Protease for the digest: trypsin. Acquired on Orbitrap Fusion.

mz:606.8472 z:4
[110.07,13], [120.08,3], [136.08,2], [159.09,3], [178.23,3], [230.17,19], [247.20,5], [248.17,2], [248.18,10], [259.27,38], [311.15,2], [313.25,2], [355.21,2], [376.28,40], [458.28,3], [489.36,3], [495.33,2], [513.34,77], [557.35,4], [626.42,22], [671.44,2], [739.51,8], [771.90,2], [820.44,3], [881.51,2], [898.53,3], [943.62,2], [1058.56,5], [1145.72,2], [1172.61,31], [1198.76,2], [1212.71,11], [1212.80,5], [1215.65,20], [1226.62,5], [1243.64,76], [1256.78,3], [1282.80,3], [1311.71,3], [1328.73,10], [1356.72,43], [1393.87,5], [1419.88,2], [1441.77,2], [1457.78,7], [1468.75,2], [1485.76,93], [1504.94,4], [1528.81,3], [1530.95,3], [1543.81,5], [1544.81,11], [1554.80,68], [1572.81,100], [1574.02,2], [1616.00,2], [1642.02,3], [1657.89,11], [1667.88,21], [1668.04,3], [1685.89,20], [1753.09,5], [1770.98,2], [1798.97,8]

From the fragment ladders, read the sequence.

The precursor appears at m/z 606.8472 with charge 4+; its neutral mass is 2423.360 Da.

y series (read from the C-terminus; start 19.018, water plus a proton):
y1 376.28: +357.26 = K(+229.16)
y2 513.34: +137.06 = H
y3 626.42: +113.08 = L/I
y4 739.51: +113.09 = L/I
The whole peptide (MH+) lies 1684.86 above the last y ion, matching residues left unassigned

Reading from the N-terminal end, the b series starts at a proton (1.007):
b 898.53: +897.52 = residues left unassigned
b 1058.56: +160.03 = C(+57.02)
b 1172.61: +114.05 = N
b 1243.64: +71.03 = A
b 1356.72: +113.08 = L/I
b 1485.76: +129.04 = E
b 1572.81: +87.05 = S
b 1685.89: +113.08 = L/I
b 1798.97: +113.08 = L/I
MH+ minus water minus the last b ion: 607.39 = residues left unassigned

Putting the steps together: [897.52 Da]C[+57.0215]NALESLLLHK[+229.1629]. This is not a full sequence. Any L could be I.

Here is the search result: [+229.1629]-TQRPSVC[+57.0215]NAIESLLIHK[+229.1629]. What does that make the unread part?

897.52 = [+229.1629]-TQRPSV (calculated 897.524)
Whole peptide: calculated 2423.372 Da, measured 2423.360.

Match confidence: very high, 99%
Assigned peaks: b12 1572.81, b11 1485.76, y2 513.34, b9 1243.64, b12-H2O 1554.80, b10 1356.72, y1 376.28, b8 1172.61, y3 626.42, b13-H2O 1667.88, a9 1215.65, b13 1685.89, intact tag 230.17, immonium H 110.07, a13 1657.89, a12 1544.81, y4 739.51, b14 1798.97, a11 1457.78, b7 1058.56, b9-NH3 1226.62, b6 898.53, a14 1770.98, y2-H2O 495.33, b11-NH3 1468.75, b6-NH3 881.51